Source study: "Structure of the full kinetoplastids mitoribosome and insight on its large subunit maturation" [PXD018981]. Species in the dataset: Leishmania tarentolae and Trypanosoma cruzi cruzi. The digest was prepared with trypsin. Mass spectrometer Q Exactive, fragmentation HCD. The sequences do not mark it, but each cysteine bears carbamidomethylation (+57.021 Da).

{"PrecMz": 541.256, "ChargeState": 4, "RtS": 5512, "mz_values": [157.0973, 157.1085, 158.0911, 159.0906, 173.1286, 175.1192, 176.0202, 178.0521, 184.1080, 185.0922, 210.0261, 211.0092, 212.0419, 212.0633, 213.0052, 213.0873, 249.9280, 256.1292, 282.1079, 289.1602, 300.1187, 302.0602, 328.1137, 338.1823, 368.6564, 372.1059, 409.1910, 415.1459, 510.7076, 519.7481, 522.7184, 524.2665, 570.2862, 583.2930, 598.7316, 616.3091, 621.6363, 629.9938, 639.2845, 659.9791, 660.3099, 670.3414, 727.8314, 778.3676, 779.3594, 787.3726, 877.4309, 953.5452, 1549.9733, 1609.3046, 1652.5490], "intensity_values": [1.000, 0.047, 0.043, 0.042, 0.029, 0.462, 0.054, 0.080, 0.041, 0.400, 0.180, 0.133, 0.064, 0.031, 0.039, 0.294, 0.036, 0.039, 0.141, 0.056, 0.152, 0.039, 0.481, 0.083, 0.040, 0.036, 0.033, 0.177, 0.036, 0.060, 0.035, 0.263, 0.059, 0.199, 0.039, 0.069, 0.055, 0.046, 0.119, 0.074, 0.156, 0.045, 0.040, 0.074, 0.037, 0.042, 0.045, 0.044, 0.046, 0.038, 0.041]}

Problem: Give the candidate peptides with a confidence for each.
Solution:
- SPDDHRDSLASSVRDWYR, probability 99%

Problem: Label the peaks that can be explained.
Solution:
- 175.1192: y1+
- 338.1823: y2+
- 524.2665: y3+
- 639.2845: y4+
- 570.2862: y9++
- 670.3414: y11++
- 583.2930: y14+++
- 621.6363: y15+++
- 659.9791: y16+++
- 185.0922: b2+
- 300.1187: b3+
- 415.1459: b4+
- 157.1085: y1-H2O+
- 158.0911: y1-NH3+
- 778.3676: y5-NH3+
- 877.4309: y6-NH3+
- 282.1079: b3-H2O+
- 157.0973: a2+
- 213.0873: internal-PD
- 328.1137: internal-PDD
- 159.0906: immonium W
- 660.3099: y16+++ iso1

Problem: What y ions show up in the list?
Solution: y1, y2, y3, y4, y9, y11, y14, y15 and y16.